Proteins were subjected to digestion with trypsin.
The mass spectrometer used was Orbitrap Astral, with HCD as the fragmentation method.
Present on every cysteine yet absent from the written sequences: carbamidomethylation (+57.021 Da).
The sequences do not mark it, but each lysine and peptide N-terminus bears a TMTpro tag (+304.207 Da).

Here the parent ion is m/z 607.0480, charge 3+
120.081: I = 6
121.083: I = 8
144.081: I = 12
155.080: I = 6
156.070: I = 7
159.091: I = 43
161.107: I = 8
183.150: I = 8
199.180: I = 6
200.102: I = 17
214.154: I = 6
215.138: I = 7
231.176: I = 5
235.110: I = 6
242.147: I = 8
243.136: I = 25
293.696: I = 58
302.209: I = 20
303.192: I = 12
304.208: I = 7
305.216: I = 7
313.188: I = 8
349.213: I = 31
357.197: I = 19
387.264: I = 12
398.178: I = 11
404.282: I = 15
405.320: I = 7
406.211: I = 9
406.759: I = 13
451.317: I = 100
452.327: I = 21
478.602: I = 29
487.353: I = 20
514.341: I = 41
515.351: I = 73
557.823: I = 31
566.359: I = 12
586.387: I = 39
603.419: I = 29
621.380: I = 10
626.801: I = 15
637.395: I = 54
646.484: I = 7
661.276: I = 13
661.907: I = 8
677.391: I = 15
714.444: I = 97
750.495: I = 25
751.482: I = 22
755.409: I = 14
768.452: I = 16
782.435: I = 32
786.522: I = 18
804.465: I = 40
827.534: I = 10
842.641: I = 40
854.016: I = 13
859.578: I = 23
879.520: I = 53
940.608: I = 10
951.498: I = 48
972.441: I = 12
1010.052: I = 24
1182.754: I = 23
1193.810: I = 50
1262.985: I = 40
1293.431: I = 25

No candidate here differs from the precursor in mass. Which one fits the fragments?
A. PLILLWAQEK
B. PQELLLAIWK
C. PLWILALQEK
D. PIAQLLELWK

Final answer: D, PIAQLLELWK. The counts of b and y ions that match are 2 for A, 4 for B, 2 for C and 10 for D.

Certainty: 99%
Annotation:
y1	451.317
b4	714.444
b2	515.351
y2	637.395
y4	879.520
imm(W)	159.091
b3	586.387
y3	750.495
b8	1182.754
a2	487.353
b6	940.608
b5	827.534
IAQ internal	313.188